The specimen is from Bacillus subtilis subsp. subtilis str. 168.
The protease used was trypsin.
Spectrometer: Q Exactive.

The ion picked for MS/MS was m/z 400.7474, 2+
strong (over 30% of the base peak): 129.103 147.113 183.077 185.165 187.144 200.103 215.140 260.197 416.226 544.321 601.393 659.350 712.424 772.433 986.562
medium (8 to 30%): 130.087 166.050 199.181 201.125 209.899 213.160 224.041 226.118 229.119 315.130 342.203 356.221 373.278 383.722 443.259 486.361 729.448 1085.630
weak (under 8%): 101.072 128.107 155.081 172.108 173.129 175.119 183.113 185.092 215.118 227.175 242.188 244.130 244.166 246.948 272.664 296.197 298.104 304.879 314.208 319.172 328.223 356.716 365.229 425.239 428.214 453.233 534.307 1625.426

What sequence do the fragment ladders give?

The precursor, m/z 400.7474 with charge state 2+, has neutral mass 799.480 Da.

y ions in order from the C-terminus, measured from water plus a proton (19.018):
y1 147.113: +128.095 = K
y2 260.197: +113.084 = L/I
y3 373.278: +113.081 = L/I
y4 486.361: +113.083 = L/I
y5 601.393: +115.032 = D
y6 729.448: +128.055 = Q
Delta mass, final y ion to intact peptide (MH+): 71.04 = A

b series, read from the N-terminus, starting from a proton (1.007):
b2 200.103: +199.096 = a gap (could be A + Q, in either order)
b3 315.130: +115.027 = D
b4 428.214: +113.084 = L/I
Subtract the last b ion from the whole peptide (MH+, less water): 354.26 = an unresolved gap

The matched sequence, AQDLILK, has a theoretical mass of 799.480 Da. The steps do not tell L from I, so the letters chosen there are not shown by the ladders.

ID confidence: 0.99
Ions assigned: [(147.11, "y1"), (260.20, "y2"), (373.28, "y3"), (486.36, "y4"), (601.39, "y5"), (729.45, "y6"), (365.23, "y6^2"), (200.10, "b2"), (315.13, "b3"), (428.21, "b4"), (129.10, "y1-18"), (130.09, "y1-17"), (242.19, "y2-18"), (712.42, "y6-17"), (356.22, "y6-18^2"), (356.72, "y6-17^2"), (183.08, "b2-17"), (298.10, "b3-17"), (172.11, "a2"), (342.20, "int. DLI"), (101.07, "imm. Q")]